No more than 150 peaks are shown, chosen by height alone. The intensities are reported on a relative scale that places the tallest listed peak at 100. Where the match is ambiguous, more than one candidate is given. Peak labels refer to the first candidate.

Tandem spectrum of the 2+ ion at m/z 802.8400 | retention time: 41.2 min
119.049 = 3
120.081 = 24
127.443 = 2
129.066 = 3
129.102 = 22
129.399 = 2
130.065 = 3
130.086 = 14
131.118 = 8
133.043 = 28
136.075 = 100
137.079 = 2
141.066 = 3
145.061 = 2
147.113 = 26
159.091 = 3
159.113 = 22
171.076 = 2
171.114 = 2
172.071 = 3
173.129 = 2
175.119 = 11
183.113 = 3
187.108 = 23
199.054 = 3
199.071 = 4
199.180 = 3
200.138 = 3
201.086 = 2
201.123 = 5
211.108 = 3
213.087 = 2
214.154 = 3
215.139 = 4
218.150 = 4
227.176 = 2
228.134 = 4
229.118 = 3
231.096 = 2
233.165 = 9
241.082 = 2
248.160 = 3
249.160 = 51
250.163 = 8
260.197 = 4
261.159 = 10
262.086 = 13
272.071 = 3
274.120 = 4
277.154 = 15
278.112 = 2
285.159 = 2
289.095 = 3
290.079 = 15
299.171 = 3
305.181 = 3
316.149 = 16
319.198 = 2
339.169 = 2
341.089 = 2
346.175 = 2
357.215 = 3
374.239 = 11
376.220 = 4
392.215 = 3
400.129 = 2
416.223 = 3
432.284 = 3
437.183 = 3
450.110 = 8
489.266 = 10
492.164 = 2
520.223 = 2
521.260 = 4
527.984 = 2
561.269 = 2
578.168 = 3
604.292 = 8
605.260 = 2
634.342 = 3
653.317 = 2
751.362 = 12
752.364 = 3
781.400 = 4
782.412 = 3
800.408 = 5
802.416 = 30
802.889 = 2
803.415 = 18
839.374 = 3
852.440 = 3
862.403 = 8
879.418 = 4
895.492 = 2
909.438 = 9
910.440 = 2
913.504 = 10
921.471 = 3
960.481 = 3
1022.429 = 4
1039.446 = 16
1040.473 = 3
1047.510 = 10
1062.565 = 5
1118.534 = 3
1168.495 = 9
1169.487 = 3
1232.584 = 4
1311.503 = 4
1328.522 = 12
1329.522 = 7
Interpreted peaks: F immonium = 120.08 | y1-H2O = 129.10 | y1-NH3 = 130.09 | C(cam) immonium = 133.04 | Y immonium = 136.08 | Y immonium isotope = 137.08 | y1 = 147.11 | int NL-CO = 200.14 | int NL = 228.13 | a2 = 249.16 | a2 isotope = 250.16 | y2 = 260.20 | int C(cam)E-CO = 262.09 | int C(cam)E-H2O = 272.07 | int LC(cam) = 274.12 | b2 = 277.15 | int C(cam)Q = 289.10 | int C(cam)E = 290.08 | y3-NH3 = 357.22 | y3 = 374.24 | b3 = 437.18 | int C(cam)EC(cam) = 450.11 | y4 = 489.27 | y8++ = 520.22 | int C(cam)EC(cam)Q = 578.17 | y5 = 604.29 | y6 = 751.36 | y6 isotope = 752.36 | y7 = 879.42 | y8-NH3 = 1022.43 | y8 = 1039.45 | y9 = 1168.50 | y10-NH3 = 1311.50 | y10 = 1328.52 | y10 isotope = 1329.52
Matches: {"YLC(cam)EC(cam)QFDDNLK": 0.99}
Modified residues: carbamidomethylation on C3 and carbamidomethylation on C5; Chemical formula: C68H101N17O24S2; Calculated monoisotopic mass: 1603.6647 Da; Precursor mass error: +0.5 ppm; Explained intensity: 56%; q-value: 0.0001; Protein: Remodeling and spacing factor 1 (RSF1, Q96T23); Position in protein: 125-136; Measured neutral mass: 1603.665 Da; Order not shown by the fragments: Y1-L2

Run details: Derived from Homo sapiens. The study examines how stable lentiviral overexpression of HDAC5 changes the proteome of four urothelial carcinoma cell lines (RT112, VM-Cub-1, SW1710, UM-UC-3), each compared with its vector-only control. A benign immortalized urothelial cell line (HBLAK) with vector only was included as a non-cancerous reference. Experimental condition: strain: HBLAK; material: cultured cells; genotype: empty vector control; health: benign urothelial; medium: CnT-Prime epithelial culture medium. Digest: trypsin. Spectra from Q Exactive, fragmentation method HCD.